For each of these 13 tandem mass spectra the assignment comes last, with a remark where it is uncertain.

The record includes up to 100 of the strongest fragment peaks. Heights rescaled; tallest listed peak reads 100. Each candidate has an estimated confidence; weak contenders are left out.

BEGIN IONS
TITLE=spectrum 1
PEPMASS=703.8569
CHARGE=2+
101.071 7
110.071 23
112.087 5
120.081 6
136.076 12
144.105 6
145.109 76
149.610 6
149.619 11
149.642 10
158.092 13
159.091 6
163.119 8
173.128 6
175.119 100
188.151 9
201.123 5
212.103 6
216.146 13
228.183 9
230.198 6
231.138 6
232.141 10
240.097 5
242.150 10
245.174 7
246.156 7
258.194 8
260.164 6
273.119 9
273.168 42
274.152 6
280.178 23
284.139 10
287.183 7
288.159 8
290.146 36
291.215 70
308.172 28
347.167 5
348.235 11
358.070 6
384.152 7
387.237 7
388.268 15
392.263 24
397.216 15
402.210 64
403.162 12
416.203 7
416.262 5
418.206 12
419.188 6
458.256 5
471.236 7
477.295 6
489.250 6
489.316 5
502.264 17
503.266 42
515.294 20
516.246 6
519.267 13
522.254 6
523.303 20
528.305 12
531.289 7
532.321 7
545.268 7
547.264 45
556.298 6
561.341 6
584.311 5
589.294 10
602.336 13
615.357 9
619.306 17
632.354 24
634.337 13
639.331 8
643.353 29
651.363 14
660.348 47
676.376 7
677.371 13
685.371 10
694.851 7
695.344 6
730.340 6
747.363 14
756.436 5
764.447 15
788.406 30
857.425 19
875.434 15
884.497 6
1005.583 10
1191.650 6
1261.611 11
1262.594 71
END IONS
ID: [iTRAQ4plex]-QQ[Ammonia-loss]YLQSIEDR (70%)
Matched peaks:
ion	m/z
Imm-Q	101.07
Imm-R-NH3	112.09
Imm-Y	136.08
intact tag	145.11
y1-NH3	158.09
y1	175.12
a1	245.17
y2-NH3	273.12
b1	273.17
y2	290.15
y3	419.19
internal Q[Ammonia-loss]YLQ	516.25
a3	519.27
b3	547.26
y5	619.31
a4	632.35
b4	660.35
precursor-H2O^2+	694.85
precursor-NH3^2+	695.34
y6-NH3	730.34
y6	747.36
b5	788.41
b6-H2O	857.43
b6	875.43

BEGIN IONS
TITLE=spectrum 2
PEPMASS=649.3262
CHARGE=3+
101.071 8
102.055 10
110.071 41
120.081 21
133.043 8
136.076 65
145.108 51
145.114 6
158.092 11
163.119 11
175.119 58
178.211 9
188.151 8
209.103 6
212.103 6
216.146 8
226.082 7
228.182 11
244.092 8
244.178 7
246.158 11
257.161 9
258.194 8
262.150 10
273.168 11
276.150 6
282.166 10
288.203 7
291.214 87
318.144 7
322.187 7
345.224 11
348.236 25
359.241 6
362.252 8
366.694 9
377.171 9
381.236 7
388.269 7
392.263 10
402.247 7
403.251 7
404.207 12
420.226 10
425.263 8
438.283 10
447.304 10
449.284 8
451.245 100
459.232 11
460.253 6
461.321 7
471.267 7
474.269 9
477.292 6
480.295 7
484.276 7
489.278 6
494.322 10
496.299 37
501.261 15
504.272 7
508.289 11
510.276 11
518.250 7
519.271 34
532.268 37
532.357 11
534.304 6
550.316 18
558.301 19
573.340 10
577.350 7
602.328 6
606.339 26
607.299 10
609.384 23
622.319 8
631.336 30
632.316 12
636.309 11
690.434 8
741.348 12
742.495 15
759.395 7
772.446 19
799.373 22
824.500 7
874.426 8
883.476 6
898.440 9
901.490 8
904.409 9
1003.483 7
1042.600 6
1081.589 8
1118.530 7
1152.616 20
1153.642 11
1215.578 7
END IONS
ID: [iTRAQ4plex]-QMQVQN[Deamidated]GNEYIAHLR (90%) / [iTRAQ4plex]-QMQVQNGN[Deamidated]EYIAHLR (5%)
Too few site-determining ions to place the modification firmly.
Matched peaks (first sequence):
ion	m/z
Imm-Q	101.07
Imm-E	102.06
Imm-H	110.07
Imm-Y	136.08
intact tag	145.11
y1-NH3	158.09
y1	175.12
b1	273.17
y2	288.20
internal IAH	322.19
b2	404.21
y3	425.26
y7^2+	451.25
y4	496.30
a3	504.27
b3	532.27
y5	609.38
b4	631.34
b5	759.40
y6	772.45
b6	874.43
y7-H2O	883.48
y7	901.49

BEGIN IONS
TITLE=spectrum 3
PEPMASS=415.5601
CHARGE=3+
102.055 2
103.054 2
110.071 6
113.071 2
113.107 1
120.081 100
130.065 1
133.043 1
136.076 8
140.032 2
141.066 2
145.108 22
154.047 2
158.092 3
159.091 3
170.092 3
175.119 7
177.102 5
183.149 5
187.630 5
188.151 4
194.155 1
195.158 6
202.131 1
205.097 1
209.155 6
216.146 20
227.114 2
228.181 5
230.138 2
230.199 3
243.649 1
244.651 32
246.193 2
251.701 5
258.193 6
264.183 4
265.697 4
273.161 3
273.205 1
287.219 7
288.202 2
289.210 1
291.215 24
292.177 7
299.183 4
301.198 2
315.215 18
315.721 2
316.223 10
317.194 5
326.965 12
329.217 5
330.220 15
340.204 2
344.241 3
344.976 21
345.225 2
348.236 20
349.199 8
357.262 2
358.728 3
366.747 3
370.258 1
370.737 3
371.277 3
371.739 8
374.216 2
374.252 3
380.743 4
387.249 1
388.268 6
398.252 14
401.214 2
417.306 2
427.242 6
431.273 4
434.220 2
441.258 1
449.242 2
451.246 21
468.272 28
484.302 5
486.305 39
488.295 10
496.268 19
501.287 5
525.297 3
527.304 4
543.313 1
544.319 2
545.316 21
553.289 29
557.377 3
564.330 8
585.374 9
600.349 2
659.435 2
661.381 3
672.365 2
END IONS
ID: [iTRAQ4plex]-FGFGFGGT[Dehydrated]GK[iTRAQ4plex] (90%)
Matched peaks:
ion	m/z
internal GT[Dehydrated]-CO	113.07
Imm-F	120.08
internal GT[Dehydrated]	141.07
intact tag	145.11
internal GF-CO	177.10
internal GF	205.10
y4^2+	244.65
a1	264.18
y5^2+	273.16
y1-H2O	273.21
y1	291.22
b1	292.18
y2	348.24
b2	349.20
y3	431.27
a3	468.27
y4	488.30
b3	496.27
a4	525.30
y5-H2O	527.30
y5	545.32
b4	553.29

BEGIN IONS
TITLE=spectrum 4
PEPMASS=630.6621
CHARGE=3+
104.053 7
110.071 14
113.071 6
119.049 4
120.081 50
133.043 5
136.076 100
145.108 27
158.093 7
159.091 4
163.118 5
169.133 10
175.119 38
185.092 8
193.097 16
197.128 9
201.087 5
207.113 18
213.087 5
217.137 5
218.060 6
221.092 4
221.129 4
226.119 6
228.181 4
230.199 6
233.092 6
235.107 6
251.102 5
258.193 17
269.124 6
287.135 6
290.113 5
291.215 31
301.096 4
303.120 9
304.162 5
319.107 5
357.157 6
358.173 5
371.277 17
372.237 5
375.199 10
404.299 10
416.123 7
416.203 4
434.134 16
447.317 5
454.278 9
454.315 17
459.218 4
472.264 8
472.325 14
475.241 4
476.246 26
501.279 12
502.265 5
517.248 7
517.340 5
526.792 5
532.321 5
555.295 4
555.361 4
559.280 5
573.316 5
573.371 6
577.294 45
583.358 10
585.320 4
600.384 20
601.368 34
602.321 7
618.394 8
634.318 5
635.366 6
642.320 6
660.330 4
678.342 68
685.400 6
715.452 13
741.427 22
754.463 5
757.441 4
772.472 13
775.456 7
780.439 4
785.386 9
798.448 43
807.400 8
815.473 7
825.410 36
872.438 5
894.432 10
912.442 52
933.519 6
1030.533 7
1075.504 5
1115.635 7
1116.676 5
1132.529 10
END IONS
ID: [iTRAQ4plex]-ILTERGYSFTTTAER isolated at M+1 (90%)
Matched peaks:
ion	m/z
Imm-F	120.08
Imm-Y	136.08
intact tag	145.11
y1-NH3	158.09
y1	175.12
internal GY-CO	193.10
internal AE	201.09
internal SF-CO	207.11
internal GY	221.09
a1	230.20
internal YS-H2O	233.09
internal SF	235.11
internal YS	251.10
b1	258.19
y2-NH3	287.14
y2	304.16
y3-NH3	358.17
b2	371.28
y3	375.20
b3-H2O	454.32
y4-NH3	459.22
b3	472.33
y4	476.25
y5-H2O	559.28
a4	573.37
y5	577.29
b4-H2O	583.36
b4	601.37
y6-H2O	660.33
y6	678.34
y7-H2O	807.40
y7	825.41
y8-H2O	894.43
y8	912.44
y9	1075.50
y10	1132.53

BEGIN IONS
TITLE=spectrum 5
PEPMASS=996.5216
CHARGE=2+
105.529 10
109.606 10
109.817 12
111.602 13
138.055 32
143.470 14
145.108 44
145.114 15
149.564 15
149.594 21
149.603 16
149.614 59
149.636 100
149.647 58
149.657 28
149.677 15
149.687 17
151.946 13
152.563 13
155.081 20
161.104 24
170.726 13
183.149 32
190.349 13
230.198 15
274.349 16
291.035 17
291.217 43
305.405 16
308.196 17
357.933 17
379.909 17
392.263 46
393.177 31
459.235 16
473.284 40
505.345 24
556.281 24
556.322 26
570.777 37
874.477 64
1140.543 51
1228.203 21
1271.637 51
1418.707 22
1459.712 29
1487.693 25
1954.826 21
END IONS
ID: [iTRAQ4plex]-LSQTFPNADFAEITK[iTRAQ4plex] and a sodium ion in place of a proton (+21.982 Da), position not fixed by the fragments (90%)
Matched peaks:
ion	m/z
intact tag	145.11
a1	230.20
y1	291.22
y2	392.26
b3	473.28
y3	505.35
b4-H2O	556.32
y6	874.48
y10	1271.64
y11	1418.71
b12	1487.69

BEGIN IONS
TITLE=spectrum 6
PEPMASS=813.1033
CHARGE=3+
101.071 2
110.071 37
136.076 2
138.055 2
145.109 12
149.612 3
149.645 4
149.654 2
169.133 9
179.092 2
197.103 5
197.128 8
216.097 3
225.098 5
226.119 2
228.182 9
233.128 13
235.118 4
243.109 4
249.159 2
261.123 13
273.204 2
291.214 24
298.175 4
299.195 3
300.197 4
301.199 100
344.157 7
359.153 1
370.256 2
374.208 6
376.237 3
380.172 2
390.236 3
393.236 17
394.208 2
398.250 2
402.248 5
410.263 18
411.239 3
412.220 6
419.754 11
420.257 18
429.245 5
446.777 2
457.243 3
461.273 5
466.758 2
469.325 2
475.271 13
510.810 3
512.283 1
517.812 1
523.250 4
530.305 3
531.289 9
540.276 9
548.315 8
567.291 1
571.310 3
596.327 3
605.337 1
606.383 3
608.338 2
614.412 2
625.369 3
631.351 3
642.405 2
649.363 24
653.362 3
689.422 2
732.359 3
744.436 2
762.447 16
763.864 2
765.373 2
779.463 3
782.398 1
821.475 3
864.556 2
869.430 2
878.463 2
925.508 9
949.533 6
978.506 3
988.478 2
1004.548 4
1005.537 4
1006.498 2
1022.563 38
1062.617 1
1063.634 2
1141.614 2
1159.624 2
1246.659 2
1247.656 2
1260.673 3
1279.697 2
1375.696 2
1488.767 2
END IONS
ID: HK[iTRAQ4plex]PVTNQIESHPYLTQEK[iTRAQ4plex] (98%)
Matched peaks:
ion	m/z
Imm-Q	101.07
Imm-H	110.07
Imm-Y	136.08
intact tag	145.11
internal PV-CO	169.13
internal SH-CO	197.10
internal PV	197.13
internal TN	216.10
internal SH	225.10
internal PY-CO	233.13
internal HP	235.12
internal NQ	243.11
internal PY	261.12
y1-H2O	273.20
y1	291.21
internal PVT	298.18
internal TNQ	344.16
internal TQE	359.15
internal K[iTRAQ4plex]P	370.26
internal PYL	374.21
b2-NH3	393.24
y2-H2O	402.25
b2	410.26
b6^2+	411.24
internal PVTN	412.22
y2	420.26
internal TNQI	457.24
b7-NH3^2+	466.76
internal K[iTRAQ4plex]PV	469.33
b7^2+	475.27
y3-H2O	530.31
y3-NH3	531.29
internal PVTNQ	540.28
y3	548.32
y8-H2O^2+	571.31
b9^2+	596.33
b4	606.38
y4-H2O	631.35
y4	649.36
internal PVTNQI	653.36
b5-H2O	689.42
internal PYLTQE	732.36
y5-H2O	744.44
y5	762.45
b6	821.48
y6	925.51
b7	949.53
y7-H2O	1004.55
y7-NH3	1005.54
y7	1022.56
b8	1062.62
y8-H2O	1141.61
y8	1159.62
y9	1246.66
y9 13C	1247.66
b10-H2O	1260.67
y10	1375.70
y11	1488.77

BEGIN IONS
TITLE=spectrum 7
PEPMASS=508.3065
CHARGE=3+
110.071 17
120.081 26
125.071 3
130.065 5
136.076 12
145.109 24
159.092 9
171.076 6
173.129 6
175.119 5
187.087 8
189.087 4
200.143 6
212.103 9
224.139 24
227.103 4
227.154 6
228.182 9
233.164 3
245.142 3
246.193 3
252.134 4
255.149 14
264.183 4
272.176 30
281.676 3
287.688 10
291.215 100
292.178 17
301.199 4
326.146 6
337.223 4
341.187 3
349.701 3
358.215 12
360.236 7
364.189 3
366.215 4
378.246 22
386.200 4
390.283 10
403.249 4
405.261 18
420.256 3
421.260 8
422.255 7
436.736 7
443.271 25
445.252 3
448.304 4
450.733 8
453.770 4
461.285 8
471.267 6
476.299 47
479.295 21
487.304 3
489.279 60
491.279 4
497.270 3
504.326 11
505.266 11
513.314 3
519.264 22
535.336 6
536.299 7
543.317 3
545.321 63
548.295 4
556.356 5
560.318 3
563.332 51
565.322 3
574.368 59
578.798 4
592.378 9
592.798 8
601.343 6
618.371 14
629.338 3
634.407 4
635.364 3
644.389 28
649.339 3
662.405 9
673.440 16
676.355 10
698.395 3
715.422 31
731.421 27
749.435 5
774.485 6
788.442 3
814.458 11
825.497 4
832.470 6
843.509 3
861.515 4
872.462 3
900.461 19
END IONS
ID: not identified

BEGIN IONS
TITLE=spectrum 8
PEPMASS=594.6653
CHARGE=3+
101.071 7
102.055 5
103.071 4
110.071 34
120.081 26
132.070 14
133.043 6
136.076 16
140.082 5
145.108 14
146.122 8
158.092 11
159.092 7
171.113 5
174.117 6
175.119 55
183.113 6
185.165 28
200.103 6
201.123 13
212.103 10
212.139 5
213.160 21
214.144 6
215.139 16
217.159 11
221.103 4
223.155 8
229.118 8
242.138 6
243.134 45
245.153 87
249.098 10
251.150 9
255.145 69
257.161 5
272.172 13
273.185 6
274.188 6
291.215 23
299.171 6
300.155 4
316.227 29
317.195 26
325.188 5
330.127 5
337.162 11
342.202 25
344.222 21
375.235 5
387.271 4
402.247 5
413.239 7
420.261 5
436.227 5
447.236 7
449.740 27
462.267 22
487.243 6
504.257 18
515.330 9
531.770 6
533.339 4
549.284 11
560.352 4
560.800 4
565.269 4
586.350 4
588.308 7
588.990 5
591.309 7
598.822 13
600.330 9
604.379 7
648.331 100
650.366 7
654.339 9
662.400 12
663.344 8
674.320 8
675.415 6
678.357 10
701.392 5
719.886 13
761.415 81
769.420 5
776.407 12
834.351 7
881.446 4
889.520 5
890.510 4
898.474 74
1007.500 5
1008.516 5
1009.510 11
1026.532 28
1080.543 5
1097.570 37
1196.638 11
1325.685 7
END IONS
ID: [iTRAQ4plex]-TK[iTRAQ4plex]DMENLFQLVR (90%)
Matched peaks:
ion	m/z
Imm-Q	101.07
Imm-E	102.06
Imm-F	120.08
intact tag	145.11
y1-NH3	158.09
y1	175.12
y2-NH3	257.16
y2	274.19
b3^2+	317.20
y3	387.27
b5^2+	447.24
b6^2+	504.26
y4	515.33
b7^2+	560.80
precursor-NH3^3+	588.99
y5	662.40
y7	889.52
b6	1007.50

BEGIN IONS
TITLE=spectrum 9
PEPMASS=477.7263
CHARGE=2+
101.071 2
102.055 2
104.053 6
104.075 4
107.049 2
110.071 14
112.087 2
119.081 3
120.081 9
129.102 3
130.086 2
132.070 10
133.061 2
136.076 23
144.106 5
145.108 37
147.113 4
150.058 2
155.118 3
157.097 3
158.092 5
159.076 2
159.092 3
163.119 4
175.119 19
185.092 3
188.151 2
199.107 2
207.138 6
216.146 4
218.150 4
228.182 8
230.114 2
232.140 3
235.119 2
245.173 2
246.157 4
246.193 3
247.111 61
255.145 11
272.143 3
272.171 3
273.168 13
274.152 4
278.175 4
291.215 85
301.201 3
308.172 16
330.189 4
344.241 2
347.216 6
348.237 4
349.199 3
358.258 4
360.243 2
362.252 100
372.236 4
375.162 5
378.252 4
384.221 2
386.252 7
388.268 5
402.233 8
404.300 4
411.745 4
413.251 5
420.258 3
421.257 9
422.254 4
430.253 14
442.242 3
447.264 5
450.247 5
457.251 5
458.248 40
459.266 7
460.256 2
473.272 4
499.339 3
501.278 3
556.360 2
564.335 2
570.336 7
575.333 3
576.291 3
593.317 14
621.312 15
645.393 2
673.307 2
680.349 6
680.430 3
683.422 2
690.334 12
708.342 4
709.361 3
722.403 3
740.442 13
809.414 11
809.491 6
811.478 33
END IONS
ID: [iTRAQ4plex]-QGQYSPM (95%)
Matched peaks:
ion	m/z
Imm-Q	101.07
Imm-M	104.05
Imm-Y	136.08
intact tag	145.11
y1	150.06
a1	245.17
y2	247.11
b1	273.17
b2	330.19
a3	430.25
b3	458.25
a4	593.32
b4	621.31
a5	680.35
b5-H2O	690.33
b5	708.34

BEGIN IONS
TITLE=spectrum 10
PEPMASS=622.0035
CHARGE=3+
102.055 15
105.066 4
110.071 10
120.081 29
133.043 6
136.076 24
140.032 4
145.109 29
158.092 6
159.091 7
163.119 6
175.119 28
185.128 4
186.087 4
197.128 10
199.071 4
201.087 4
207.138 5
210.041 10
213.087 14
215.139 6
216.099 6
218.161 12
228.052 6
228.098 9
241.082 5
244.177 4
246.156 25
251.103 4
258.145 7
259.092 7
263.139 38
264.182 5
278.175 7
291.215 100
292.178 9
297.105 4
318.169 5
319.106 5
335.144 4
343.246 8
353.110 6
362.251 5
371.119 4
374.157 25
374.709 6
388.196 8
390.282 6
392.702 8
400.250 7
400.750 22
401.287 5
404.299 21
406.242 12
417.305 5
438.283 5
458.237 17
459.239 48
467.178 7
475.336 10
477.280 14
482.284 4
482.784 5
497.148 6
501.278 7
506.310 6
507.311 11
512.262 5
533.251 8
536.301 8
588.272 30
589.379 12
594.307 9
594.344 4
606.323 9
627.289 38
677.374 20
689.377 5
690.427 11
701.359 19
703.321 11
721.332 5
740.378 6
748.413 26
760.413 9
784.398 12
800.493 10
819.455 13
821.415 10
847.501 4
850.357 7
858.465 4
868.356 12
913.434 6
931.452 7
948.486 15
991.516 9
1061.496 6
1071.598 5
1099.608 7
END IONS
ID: [iTRAQ4plex]-NEAELTEELTNAIK[iTRAQ4plex] isolated at M+1 (99%)
Matched peaks:
ion	m/z
Imm-E	102.06
intact tag	145.11
y1	291.22
b2	388.20
y2	404.30
y3	475.34
b4	588.27
y4	589.38
y5	690.43
b5	701.36
b6-H2O	784.40
b7-H2O	913.43
b7	931.45

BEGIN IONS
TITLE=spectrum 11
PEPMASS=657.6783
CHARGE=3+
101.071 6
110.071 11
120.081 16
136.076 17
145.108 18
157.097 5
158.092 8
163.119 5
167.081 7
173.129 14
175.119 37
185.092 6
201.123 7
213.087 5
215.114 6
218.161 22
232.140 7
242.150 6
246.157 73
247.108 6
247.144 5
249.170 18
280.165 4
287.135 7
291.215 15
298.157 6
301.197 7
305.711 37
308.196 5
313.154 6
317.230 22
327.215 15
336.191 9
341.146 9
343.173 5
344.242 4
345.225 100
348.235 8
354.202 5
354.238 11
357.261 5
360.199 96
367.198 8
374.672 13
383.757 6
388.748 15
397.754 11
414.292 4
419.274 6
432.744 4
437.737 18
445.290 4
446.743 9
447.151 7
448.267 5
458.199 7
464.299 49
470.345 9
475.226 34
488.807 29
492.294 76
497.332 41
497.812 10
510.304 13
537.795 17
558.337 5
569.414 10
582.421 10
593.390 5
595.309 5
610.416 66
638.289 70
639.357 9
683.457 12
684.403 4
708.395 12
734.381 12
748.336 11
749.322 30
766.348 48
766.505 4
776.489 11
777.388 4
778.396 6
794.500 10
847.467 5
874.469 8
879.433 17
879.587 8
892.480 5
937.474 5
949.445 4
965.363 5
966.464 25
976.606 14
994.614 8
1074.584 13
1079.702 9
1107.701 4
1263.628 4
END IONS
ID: [iTRAQ4plex]-RLT[Phospho]LPSLSLQYDGAGR (98%)
Matched peaks:
ion	m/z
Imm-Q	101.07
Imm-Y	136.08
intact tag	145.11
internal PS-CO	157.10
y1-NH3	158.09
internal PS-H2O	167.08
internal SL-CO	173.13
y1	175.12
internal PS	185.09
internal SL	201.12
y2-NH3	215.11
y2	232.14
internal LQ	242.15
b3-H3PO4^2+	249.17
b3^2+	298.16
b4-H3PO4^2+	305.71
y4-NH3	343.17
b5-H3PO4^2+	354.24
y4	360.20
y7-H2O^2+	374.67
b6-H3PO4^2+	397.75
b2	414.29
b6-H2O^2+	437.74
b6^2+	446.74
y5-NH3	458.20
y5	475.23
b3-H3PO4	497.33
b8-H3PO4^2+	497.81
b8-H2O^2+	537.80
b3	595.31
b4-H3PO4	610.42
y6	638.29
b4	708.40
y7-H2O	748.34
y7-NH3	749.32
y7	766.35
b6-H3PO4	794.50
b6-H2O	874.47
y8	879.43
b6	892.48
y9-NH3	949.45
y9	966.46
b8-H3PO4	994.61
b8-H2O	1074.58
b9-H3PO4	1107.70
y12	1263.63

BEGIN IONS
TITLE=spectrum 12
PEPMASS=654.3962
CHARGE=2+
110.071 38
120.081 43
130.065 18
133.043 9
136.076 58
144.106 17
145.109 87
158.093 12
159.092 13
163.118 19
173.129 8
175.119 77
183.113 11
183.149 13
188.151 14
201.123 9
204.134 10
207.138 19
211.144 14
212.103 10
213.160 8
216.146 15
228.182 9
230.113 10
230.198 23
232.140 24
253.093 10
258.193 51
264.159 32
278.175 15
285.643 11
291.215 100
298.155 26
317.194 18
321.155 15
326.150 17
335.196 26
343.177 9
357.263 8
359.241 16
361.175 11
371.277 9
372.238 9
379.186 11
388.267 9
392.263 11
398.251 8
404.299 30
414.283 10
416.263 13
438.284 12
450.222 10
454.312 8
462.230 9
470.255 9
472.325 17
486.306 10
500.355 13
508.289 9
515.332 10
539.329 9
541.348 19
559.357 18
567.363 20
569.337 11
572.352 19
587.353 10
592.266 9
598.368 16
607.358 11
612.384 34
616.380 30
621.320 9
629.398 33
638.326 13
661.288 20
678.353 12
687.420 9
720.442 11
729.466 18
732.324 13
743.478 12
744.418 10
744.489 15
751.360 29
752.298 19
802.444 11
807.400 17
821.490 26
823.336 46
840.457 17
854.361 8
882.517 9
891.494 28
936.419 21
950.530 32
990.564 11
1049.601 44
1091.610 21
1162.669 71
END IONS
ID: [iTRAQ4plex]-LVETLVAVYR isolated at M+1 (99%)
Matched peaks:
ion	m/z
Imm-Y	136.08
intact tag	145.11
y1-NH3	158.09
y1	175.12
a1	230.20
b1	258.19
y2-NH3	321.16
b2	357.26
b3	486.31
y4	508.29
a4	559.36
b4-H2O	569.34
b4	587.35
y5	607.36
y6	720.44
y7	821.49
y8	950.53
y9	1049.60

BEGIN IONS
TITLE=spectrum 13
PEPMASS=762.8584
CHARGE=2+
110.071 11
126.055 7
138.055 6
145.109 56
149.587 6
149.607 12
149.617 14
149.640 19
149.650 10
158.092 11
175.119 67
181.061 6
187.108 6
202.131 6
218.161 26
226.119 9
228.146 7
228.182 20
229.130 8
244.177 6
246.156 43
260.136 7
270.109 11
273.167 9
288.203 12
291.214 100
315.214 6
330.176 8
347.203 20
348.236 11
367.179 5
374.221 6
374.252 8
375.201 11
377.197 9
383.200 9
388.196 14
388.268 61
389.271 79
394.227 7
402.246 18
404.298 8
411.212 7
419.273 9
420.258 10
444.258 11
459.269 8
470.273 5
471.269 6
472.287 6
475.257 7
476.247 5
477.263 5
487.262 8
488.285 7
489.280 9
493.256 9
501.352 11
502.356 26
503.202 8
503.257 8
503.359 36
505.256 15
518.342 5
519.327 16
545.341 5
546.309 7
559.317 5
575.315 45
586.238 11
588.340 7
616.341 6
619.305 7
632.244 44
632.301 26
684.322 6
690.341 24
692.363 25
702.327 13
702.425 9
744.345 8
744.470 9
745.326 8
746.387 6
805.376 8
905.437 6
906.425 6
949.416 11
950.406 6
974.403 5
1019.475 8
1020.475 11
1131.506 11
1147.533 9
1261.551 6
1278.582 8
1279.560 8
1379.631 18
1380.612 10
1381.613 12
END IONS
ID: [iTRAQ4plex]-TMQNTN[Deamidated]DVETAR (65%) / [iTRAQ4plex]-TMQNTNDVETAR isolated at M+1 (30%)
Deamidation and a 13C precursor both add about 1 Da.
Matched peaks (first sequence):
ion	m/z
intact tag	145.11
y1-NH3	158.09
y1	175.12
a1	218.16
y2-H2O	228.15
y2-NH3	229.13
b1	246.16
y3-NH3	330.18
y3	347.20
b2	377.20
y4	476.25
a3	477.26
b3	505.26
y5	575.32
b4	619.31
y6	690.34
b5-H2O	702.33
y7	805.38
y8	906.43
b7	950.41
y9	1020.48
y10-NH3	1131.51
b10-H2O	1261.55
b10	1279.56

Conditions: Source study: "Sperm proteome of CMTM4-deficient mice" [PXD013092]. Sample: Mus musculus. Pooled sperm proteins reduced with DTT, alkylated with iodoacetamide, trypsin digested overnight, iTRAQ labelled; analysed on a Q Exactive. The sample: material: sperm; itraq mix: Cmtm4 knockout and wild type. The protein sample was treated with trypsin for digestion. Recorded on Q Exactive.